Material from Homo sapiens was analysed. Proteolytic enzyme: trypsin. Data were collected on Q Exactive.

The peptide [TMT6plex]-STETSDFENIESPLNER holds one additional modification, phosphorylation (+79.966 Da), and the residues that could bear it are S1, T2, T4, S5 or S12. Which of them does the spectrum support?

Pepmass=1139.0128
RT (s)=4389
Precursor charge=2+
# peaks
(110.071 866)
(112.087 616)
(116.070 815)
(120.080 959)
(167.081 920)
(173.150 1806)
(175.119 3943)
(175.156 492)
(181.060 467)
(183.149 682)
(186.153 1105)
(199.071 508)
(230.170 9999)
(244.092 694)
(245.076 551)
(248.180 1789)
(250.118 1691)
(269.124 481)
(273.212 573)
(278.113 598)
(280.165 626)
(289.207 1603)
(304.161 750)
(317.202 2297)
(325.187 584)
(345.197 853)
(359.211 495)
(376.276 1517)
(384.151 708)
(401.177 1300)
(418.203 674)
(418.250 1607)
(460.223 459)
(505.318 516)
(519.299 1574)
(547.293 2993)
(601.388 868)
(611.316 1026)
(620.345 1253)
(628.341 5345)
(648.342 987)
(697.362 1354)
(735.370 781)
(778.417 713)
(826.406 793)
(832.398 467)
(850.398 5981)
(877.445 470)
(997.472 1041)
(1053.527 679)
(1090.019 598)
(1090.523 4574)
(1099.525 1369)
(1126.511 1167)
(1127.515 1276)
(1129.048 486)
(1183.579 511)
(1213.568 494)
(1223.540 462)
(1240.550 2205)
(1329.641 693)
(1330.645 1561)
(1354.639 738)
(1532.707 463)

Assigned site S12: [TMT6plex]-STETSDFENIES[Phospho]PLNER. A fit to b6 at 850.398, b8 at 1126.511 and b9 at 1240.550 is obtained with S12 and not with S5. b6 at 850.398, b8 at 1126.511 and b9 at 1240.550 can be matched with the modification on S12, but not with it on T4. There is a fit between b3 at 547.293, b6 at 850.398 and b9 at 1240.550 and S12, and none between b3 at 547.293, b6 at 850.398 and b9 at 1240.550 and T2.

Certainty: 99%
Fragment assignments: 112.087 immonium R-NH3, 120.080 immonium F, 175.119 y1, 230.170 whole tag, 244.092 int(EN), 289.207 a1, 304.161 y2, 317.202 b1, 325.187 int(PLN), 401.177 y3-NH3, 418.203 y3, 418.250 b2, 519.299 a3, 547.293 b3, 611.316 y5-NH3, 620.345 a4, 628.341 y5, 648.342 b4, 697.362 y6-H3PO4, 735.370 b5, 826.406 y7-H3PO4, 850.398 b6, 997.472 b7, 1053.527 y9-H3PO4, 1090.019 precursor-H3PO4^2+, 1126.511 b8, 1127.515 b8 M+1, 1240.550 b9, 1329.641 y11-H3PO4